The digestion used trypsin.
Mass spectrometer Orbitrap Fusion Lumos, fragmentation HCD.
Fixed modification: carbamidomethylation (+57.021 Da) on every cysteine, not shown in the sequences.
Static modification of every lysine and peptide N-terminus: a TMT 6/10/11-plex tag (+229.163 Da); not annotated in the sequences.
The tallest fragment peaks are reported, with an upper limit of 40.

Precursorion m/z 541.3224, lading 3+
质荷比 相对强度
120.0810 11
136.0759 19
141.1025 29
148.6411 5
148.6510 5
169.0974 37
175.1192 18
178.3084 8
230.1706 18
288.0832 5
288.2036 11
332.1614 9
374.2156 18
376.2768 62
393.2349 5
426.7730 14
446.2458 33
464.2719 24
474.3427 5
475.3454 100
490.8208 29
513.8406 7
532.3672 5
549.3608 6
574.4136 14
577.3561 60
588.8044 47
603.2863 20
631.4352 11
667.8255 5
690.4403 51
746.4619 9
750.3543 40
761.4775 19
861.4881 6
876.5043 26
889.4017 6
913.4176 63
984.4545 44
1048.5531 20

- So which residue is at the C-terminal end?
  Lysine, K.

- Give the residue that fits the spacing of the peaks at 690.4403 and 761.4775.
  Gap 71.0372: alanine (A), residue mass 71.0371.

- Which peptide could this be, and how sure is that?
  * YAILADDGVVK | 0.99

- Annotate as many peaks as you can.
  475.3454 -> y2 | 376.2768 -> y1 | 577.3561 -> b3 | 690.4403 -> b4 | 876.5043 -> b6 | 464.2719 -> b2 | 1048.5531 -> b8 | 136.0759 -> Y immonium | 761.4775 -> b5 | 230.1706 -> cleaved tag | 574.4136 -> y3 | 631.4352 -> y4 | 746.4619 -> y5 | 861.4881 -> y6 | 549.3608 -> a3 | 393.2349 -> b1 | 288.0832 -> internal DDG

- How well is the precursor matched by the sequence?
  The error is -2.4 ppm relative to the theoretical m/z of 541.3237.

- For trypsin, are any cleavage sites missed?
  Missed cleavages: none.

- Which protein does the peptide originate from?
  Peroxiredoxin-2E, chloroplastic (PRXIIE, Q949U7), residues 202 to 212.